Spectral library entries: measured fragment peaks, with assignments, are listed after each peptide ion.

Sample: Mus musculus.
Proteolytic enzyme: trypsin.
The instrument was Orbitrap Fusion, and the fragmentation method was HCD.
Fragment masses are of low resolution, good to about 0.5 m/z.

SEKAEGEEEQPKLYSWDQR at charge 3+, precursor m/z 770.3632
	129.1	100
	175.1	27 (y1)
	226.1	25
	235.2	20
	303.2	79 (y2)
	395.4	30
	416.3	29 (b4)
	545.5	20 (b5)
	548.4	98 (y8++)
	549.4	30
	560.3	32
	596.9	21 (y9++)
	598.0	21
	663.6	33
	664.3	34
	671.3	30
	691.4	34 (y5)
	692.6	34
	698.6	79 (y17+++)
	724.3	61
	741.9	57
	762.1	83
	765.0	60
	808.1	20
	854.5	43 (y6)
	859.5	25
	860.6	21
	883.2	57 (y14++)
	885.5	21
	947.4	35 (y15++)
	948.2	57
	967.6	30 (y7)
	983.3	95 (y16++)
	984.1	47
	989.6	40 (b9)
	1004.3	24 (b17++)
	1046.7	24
	1131.7	27
	1132.7	19
	1192.7	29 (y9)
Confidence: confident, 99%